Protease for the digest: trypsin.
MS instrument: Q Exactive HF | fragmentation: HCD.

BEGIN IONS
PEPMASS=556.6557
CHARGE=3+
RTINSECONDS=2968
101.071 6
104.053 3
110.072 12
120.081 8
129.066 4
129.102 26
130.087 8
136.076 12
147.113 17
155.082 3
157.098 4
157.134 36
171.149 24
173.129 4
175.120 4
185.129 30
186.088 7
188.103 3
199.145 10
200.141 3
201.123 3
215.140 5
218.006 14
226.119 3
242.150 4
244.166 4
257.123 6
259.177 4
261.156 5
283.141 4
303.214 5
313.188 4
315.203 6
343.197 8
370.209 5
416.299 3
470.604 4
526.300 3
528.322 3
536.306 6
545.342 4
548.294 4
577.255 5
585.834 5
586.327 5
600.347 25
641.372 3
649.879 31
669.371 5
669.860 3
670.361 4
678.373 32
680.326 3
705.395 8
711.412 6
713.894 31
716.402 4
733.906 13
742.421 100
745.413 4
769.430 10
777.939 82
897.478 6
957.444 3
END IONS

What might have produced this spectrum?
IAGQVGRLQAELERK 0.99

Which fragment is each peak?
- y13(2+), 742.42
- y14(2+), 777.94
- a2, 157.13
- y11(2+), 649.88
- b2, 185.13
- y1-H2O, 129.10
- y10(2+), 600.35
- y1, 147.11
- y13-NH3(2+), 733.91
- y14-NH3(2+), 769.43
- y12-NH3(2+), 705.40
- y1-NH3, 130.09
- internal GQ, 186.09
- Q immonium, 101.07
- internal AGQ, 257.12
- y2, 303.21
- b4, 370.21
- y4, 545.34
- b3, 242.15
- internal VG, 157.10
- internal AG, 129.07
- internal LQA, 313.19
- y11-NH3(2+), 641.37
- b6, 526.30

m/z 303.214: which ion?
The peak at m/z 303.214 is assigned to y2, which represents the last 2 residues (RK), charge 1+.

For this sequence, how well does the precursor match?
From the calculated m/z, 556.6566, an error of -1.5 ppm follows.

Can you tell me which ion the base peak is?
m/z: 742.421 | Ion: y13(2+) | Description: the last 13 residues (GQVGRLQAELERK), charge 2+

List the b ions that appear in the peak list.
b2, b3, b4 and b6.